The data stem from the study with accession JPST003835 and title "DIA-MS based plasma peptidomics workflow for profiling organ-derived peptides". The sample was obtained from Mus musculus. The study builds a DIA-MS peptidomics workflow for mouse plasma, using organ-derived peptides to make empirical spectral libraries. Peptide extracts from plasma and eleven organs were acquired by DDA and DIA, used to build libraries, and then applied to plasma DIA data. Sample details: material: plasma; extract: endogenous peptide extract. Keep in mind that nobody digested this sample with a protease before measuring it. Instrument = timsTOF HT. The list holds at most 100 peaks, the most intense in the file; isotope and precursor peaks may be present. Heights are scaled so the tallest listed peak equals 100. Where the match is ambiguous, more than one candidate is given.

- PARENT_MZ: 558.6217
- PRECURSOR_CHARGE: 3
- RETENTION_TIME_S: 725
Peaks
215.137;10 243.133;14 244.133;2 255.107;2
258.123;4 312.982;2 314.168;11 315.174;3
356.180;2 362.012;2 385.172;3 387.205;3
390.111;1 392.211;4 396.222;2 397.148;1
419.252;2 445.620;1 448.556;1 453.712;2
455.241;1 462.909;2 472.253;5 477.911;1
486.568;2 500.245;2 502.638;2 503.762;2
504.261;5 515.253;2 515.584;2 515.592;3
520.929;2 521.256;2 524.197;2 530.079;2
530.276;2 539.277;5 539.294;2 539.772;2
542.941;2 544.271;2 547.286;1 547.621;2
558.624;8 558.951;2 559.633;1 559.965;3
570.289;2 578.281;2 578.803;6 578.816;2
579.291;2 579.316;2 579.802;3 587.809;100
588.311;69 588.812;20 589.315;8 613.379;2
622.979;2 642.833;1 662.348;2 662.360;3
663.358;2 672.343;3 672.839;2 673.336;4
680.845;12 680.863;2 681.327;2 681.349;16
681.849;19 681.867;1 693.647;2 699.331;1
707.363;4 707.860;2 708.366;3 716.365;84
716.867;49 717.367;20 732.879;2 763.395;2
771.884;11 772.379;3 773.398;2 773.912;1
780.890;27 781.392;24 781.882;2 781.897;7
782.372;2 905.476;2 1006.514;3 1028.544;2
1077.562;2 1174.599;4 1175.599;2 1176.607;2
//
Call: LEAWPATDKTKREE
Confidence: confident, 99%
Also possible: none found
Modified residues: none
Matched intensity: 83%
Species: Mus musculus
Observed mass: 1672.843 Da
Residues whose order the peaks leave open: D8-K9, T10-E14
Matched peaks: a2 at 215.137 | b2 at 243.133 | int(AW) at 258.123 | b3 at 314.168 | int(PATD) at 385.172 | y6-NH3²⁺ at 387.205 | a4 at 472.253 | y12³⁺ at 477.911 | b4 at 500.245 | y8²⁺ at 503.762 | y13³⁺ at 520.929 | y9-H2O²⁺ at 530.276 | y9²⁺ at 539.277 | y4-NH3 at 544.271 | precursor³⁺ at 558.624 | y10-H2O²⁺ at 578.803 | b5-H2O at 579.291 | y10²⁺ at 587.809 | y10²⁺ iso1 at 588.311 | y10²⁺ iso2 at 588.812 | y10²⁺ iso3 at 589.315 | y5 at 662.348 | y11-NH3²⁺ at 672.343 | y11-NH3²⁺ iso1 at 672.839 | y11²⁺ at 680.845 | y11²⁺ iso1 at 681.349 | y11²⁺ iso2 at 681.849 | y12-H2O²⁺ at 707.363 | y12-H2O²⁺ iso1 at 707.860 | y12-H2O²⁺ iso2 at 708.366 | y12²⁺ at 716.365 | y12²⁺ iso1 at 716.867 | y12²⁺ iso2 at 717.367 | y13-H2O²⁺ at 771.884 | y13²⁺ at 780.890 | y13²⁺ iso1 at 781.392 | y13²⁺ iso2 at 781.897 | y7 at 905.476 | y8 at 1006.514 | y9 at 1077.562 | y10 at 1174.599 | y10 iso1 at 1175.599 | y10 iso2 at 1176.607